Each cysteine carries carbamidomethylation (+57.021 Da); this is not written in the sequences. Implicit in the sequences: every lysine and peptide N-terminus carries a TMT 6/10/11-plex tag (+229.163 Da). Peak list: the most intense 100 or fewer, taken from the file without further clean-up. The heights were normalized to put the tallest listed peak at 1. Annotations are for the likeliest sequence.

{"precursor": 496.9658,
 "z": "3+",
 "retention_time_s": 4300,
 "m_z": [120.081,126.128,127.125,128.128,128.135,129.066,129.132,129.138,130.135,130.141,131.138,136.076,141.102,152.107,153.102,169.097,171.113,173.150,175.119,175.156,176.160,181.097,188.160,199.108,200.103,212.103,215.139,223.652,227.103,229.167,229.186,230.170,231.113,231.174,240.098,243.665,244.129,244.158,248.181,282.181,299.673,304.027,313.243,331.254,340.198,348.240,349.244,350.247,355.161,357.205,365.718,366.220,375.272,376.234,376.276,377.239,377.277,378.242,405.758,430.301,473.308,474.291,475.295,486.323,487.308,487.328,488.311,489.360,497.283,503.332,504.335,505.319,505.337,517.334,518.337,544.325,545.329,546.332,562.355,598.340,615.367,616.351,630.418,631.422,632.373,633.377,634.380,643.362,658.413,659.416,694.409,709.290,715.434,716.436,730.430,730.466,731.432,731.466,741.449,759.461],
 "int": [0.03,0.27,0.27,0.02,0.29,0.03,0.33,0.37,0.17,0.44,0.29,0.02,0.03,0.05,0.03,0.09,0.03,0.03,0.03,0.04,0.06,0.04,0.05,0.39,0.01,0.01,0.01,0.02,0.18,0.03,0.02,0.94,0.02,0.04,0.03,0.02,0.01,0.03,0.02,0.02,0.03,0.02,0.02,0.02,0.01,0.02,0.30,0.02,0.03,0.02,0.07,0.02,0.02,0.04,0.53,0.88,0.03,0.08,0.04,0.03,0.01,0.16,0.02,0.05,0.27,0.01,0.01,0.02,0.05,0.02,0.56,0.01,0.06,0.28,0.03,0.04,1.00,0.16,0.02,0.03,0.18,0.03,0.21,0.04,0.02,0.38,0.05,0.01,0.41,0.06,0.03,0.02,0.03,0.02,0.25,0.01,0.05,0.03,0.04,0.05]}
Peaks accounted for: [(376.28, "y1 +K"), (504.34, "y2 +Q"), (633.38, "y3 +E"), (730.43, "y4 +P"), (365.72, "y4^2+"), (377.24, "b1 +F"), (474.29, "b2 +P"), (545.33, "b3 +A"), (658.41, "b4 +L"), (759.46, "b5 +T"), (486.32, "y2-H2O"), (487.31, "y2-NH3"), (244.16, "y2-NH3^2+"), (615.37, "y3-H2O"), (616.35, "y3-NH3"), (357.21, "y4-NH3^2+"), (741.45, "b5-H2O"), (349.24, "a1"), (517.33, "a3"), (630.42, "a4"), (731.47, "a5"), (141.10, "int PA-CO"), (169.10, "int PA"), (171.11, "int TP-CO"), (181.10, "int TP-H2O"), (199.11, "int TP"), (215.14, "int LT"), (227.10, "int PE"), (282.18, "int PAL"), (355.16, "int PEQ"), (120.08, "immonium F"), (230.17, "tag ion"), (126.13, "reporter ion"), (127.13, "reporter ion"), (128.13, "reporter ion"), (128.14, "reporter ion"), (129.13, "reporter ion"), (129.14, "reporter ion"), (130.14, "reporter ion"), (130.14, "reporter ion"), (131.14, "reporter ion"), (231.17, "tag ion isotope"), (350.25, "a1 isotope"), (366.22, "y4^2+ isotope"), (377.28, "y1 isotope"), (378.24, "b1 isotope"), (475.30, "b2 isotope"), (487.33, "y2-H2O isotope"), (488.31, "y2-NH3 isotope"), (505.34, "y2 isotope"), (518.34, "a3 isotope"), (546.33, "b3 isotope"), (631.42, "a4 isotope"), (634.38, "y3 isotope"), (659.42, "b4 isotope"), (731.43, "y4 isotope")]
Possible identities:
1. FPALTPEQK [secure]
Mass error: +0.1 ppm | Intensity explained: 91% | Backbone bonds with an ion: 8 of 8 | Neutral mass: 1487.876 Da | Residues the ladder does not order: none

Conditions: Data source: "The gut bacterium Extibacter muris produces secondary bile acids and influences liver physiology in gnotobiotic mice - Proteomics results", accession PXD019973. The sample was prepared from Mus musculus. Sample conditions: material: liver. The enzyme used for digestion was trypsin. Acquisition was done on Q Exactive HF.